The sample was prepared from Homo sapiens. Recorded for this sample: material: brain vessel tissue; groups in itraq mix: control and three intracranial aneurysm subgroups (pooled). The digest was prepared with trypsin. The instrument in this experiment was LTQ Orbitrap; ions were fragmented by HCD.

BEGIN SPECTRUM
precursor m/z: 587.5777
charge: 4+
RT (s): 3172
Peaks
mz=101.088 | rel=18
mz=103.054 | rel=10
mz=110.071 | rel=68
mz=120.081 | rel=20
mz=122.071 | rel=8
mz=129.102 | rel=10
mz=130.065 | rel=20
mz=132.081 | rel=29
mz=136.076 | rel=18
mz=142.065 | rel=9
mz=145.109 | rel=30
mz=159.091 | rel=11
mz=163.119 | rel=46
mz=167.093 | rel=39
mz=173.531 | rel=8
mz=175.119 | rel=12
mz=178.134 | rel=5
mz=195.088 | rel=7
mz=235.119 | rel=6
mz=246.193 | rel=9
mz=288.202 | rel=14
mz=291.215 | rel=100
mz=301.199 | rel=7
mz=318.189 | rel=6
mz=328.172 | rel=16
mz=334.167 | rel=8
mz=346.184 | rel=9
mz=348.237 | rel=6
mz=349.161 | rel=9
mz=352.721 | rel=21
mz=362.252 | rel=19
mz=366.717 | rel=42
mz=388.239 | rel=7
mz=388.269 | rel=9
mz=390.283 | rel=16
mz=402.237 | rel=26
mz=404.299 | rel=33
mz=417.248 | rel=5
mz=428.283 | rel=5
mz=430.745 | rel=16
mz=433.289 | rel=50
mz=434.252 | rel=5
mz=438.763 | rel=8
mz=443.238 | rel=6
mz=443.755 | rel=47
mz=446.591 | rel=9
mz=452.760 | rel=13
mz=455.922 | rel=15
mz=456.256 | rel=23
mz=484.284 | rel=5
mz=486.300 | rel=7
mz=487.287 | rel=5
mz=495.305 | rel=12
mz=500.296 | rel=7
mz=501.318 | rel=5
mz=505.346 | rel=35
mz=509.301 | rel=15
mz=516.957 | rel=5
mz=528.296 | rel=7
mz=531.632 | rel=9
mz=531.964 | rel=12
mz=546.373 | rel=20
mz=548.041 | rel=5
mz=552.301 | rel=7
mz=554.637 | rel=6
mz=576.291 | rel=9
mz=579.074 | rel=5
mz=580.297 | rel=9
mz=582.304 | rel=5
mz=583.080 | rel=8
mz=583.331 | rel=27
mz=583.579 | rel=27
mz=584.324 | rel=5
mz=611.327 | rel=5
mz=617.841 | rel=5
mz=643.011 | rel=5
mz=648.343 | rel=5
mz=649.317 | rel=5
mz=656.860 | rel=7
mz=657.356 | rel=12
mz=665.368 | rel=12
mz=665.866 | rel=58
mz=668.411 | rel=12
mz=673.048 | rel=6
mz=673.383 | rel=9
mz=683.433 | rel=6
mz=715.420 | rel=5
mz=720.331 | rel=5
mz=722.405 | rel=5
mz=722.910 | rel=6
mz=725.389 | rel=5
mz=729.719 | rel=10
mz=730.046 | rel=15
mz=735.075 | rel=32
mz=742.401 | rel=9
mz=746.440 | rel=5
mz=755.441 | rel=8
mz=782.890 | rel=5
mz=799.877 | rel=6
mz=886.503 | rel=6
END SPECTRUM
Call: [iTRAQ4plex]-WK[iTRAQ4plex]EATIPGH[Carbamidomethyl]LNSYTIK[iTRAQ4plex], 35%
Interpreted peaks: 110.071: immonium H, 136.076: immonium Y, 145.109: whole tag, 159.091: immonium W, 291.215: y1, 349.161: int(PGH[Carbamidomethyl]), 366.717: b3++, 402.237: b4++, 404.299: y2, 443.755: b5-H2O++, 452.760: b5++, 455.922: b9+++, 456.256: b9+++ 13C, 500.296: b6-H2O++, 505.346: y3, 509.301: b6++, 531.632: b11+++, 531.964: b11+++ 13C, 576.291: int(PGH[Carbamidomethyl]LN), 583.080: parent-H2O++++, 583.331: parent-NH3++++, 583.579: parent-NH3++++ 13C, 656.860: y10-H2O++, 657.356: y10-NH3++, 665.866: y10++, 668.411: y4, 673.048: y15+++, 673.383: y15+++ 13C, 722.405: y11++, 722.910: y11++ 13C, 755.441: y5, 886.503: b5-H2O